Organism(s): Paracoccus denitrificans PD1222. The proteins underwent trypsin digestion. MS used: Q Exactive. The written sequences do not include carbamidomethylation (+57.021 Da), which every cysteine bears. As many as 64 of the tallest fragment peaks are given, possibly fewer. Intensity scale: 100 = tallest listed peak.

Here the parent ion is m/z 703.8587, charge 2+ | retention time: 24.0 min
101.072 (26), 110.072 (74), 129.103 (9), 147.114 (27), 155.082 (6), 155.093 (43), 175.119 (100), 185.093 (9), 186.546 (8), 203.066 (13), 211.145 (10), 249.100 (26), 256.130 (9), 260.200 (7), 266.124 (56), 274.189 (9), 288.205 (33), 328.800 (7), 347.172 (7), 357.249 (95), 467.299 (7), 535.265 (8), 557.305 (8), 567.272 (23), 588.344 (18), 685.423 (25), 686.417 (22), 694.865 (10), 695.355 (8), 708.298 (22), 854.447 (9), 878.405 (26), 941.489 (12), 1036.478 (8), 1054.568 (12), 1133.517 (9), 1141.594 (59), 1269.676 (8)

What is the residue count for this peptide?
Length: 13 residues.

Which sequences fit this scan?
HQSLSSAIEAAHR
Assignment confidence: firm

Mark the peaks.
175.119 = y1, 854.447 = y8, 941.489 = y9, 1054.568 = y10, 1141.594 = y11, 1269.676 = y12, 266.124 = b2, 249.100 = b2-NH3, 535.265 = b5-H2O, 347.172 = b7-H2O²⁺, 694.865 = parent-H2O²⁺, 695.355 = parent-NH3²⁺, 101.072 = immonium Q, 110.072 = immonium H

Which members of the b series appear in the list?
b2.

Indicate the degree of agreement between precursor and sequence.
Theoretical m/z 703.8604; mass error -2.4 ppm.

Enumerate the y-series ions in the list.
y1, y8, y9, y10, y11 and y12.